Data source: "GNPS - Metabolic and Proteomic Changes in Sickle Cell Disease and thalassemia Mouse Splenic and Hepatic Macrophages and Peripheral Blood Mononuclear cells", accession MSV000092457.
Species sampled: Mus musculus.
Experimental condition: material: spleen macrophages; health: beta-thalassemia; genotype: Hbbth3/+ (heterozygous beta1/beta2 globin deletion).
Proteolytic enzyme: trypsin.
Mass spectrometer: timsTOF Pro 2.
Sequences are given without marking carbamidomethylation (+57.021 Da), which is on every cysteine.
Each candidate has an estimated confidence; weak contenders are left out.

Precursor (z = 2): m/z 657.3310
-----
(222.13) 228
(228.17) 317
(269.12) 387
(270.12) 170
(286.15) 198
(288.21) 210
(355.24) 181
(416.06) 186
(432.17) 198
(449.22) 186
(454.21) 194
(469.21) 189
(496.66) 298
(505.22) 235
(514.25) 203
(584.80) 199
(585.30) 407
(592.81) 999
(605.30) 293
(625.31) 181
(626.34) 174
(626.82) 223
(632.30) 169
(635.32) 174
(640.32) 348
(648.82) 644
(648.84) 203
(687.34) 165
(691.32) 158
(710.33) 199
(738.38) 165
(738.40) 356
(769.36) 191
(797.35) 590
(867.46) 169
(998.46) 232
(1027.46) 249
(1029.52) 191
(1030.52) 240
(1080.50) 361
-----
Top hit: ERYQGYTGALR
Probability: 0.98
Alternative assignments: nothing close
Formula: C57H88N18O18
Theoretical neutral mass: 1312.6524 Da
Precursor mass error: -3.8 ppm
Backbone bonds with an ion: 5 of 10
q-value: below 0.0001
Source protein: Lactotransferrin (Ltf, P08071)
Position in protein: 539-549
Organism: Mus musculus
Neutral mass: 1312.647 Da
Ions assigned:
-----
(222.13) 228 unknown
(228.17) 317 unknown
(269.12) 387 b2-NH3
(270.12) 170 unknown
(286.15) 198 b2
(288.21) 210 y2
(355.24) 181 unknown
(416.06) 186 unknown
(432.17) 198 unknown
(449.22) 186 b3
(454.21) 194 unknown
(469.21) 189 b8-H2O++
(496.66) 298 unknown
(505.22) 235 b9-NH3++
(514.25) 203 unknown
(584.80) 199 unknown
(585.30) 407 unknown
(592.81) 999 y10++
(605.30) 293 unknown
(625.31) 181 unknown
(626.34) 174 unknown
(626.82) 223 unknown
(632.30) 169 unknown
(635.32) 174 unknown
(640.32) 348 unknown
(648.82) 644 precursor-NH3++
(648.84) 203 unknown
(687.34) 165 unknown
(691.32) 158 unknown
(710.33) 199 unknown
(738.38) 165 unknown
(738.40) 356 unknown
(769.36) 191 unknown
(797.35) 590 b6
(867.46) 169 unknown
(998.46) 232 unknown
(1027.46) 249 unknown
(1029.52) 191 unknown
(1030.52) 240 unknown
(1080.50) 361 unknown
-----